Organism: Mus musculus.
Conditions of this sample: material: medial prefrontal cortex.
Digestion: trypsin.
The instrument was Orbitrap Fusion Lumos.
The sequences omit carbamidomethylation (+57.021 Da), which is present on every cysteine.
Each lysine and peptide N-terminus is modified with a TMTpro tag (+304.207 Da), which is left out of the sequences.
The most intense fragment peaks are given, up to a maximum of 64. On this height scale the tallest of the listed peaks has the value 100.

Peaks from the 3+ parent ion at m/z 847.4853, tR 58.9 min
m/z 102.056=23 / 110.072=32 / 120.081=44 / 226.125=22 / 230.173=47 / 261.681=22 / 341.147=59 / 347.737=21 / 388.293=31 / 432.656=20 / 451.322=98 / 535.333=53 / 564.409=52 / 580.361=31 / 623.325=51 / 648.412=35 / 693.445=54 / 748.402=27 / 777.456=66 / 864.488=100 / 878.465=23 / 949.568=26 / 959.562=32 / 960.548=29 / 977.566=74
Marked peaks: y1 451.32, y2 564.41, y3 693.45, b2 535.33, b3 648.41, b4 777.46, b5 864.49, b6 977.57, b6-H2O 959.56, int PEN 341.15, Imm-E 102.06, Imm-F 120.08
Best hit: MVLESLPENVGFNIEIK
Confidence: 99%
Modifications: only the fixed ones | Calculated mass: 2539.4217 Da | Precursor mass error: +4.9 ppm | Share of listed intensity explained: 64% | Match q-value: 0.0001 | Source protein: Glycerophosphocholine phosphodiesterase GPCPD1 (Gpcpd1, Q8C0L9) | Protein's organism: Mus musculus | Measured neutral mass: 2539.434 Da